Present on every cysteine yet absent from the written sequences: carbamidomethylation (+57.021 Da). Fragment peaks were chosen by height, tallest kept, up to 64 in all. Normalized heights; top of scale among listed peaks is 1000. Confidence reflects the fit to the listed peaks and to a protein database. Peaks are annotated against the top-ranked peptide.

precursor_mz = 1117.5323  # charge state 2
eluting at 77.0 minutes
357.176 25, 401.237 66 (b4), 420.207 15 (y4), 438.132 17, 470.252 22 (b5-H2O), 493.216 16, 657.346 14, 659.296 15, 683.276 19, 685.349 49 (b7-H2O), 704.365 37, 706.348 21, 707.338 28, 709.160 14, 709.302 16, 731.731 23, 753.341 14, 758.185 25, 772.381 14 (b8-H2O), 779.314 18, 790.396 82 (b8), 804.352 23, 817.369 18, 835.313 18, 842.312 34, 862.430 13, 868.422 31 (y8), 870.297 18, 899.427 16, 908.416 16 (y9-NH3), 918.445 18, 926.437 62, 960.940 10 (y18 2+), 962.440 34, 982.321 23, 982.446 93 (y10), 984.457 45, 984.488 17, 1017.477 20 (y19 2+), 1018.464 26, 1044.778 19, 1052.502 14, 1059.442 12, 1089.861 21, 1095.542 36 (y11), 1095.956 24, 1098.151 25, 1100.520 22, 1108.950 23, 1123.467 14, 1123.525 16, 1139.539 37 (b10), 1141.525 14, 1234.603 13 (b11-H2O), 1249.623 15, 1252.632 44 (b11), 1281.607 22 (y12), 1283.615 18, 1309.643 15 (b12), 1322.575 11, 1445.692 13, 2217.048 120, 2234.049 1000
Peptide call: SLISSSQSYWIGGYDAVSEGK 99%
Elemental formula: C99H148N24O35; Theoretical neutral mass: 2233.0539 Da; Mass error: -1.7 ppm; Intensity explained: 22%; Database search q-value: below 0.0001; Neutral mass: 2233.050 Da; Residues the ladder does not order: S1-L2, S5-S8, Y14-V17, S18-K21

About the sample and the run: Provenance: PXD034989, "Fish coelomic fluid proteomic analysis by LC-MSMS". The protein sample was treated with trypsin for digestion. Run on timsTOF Pro.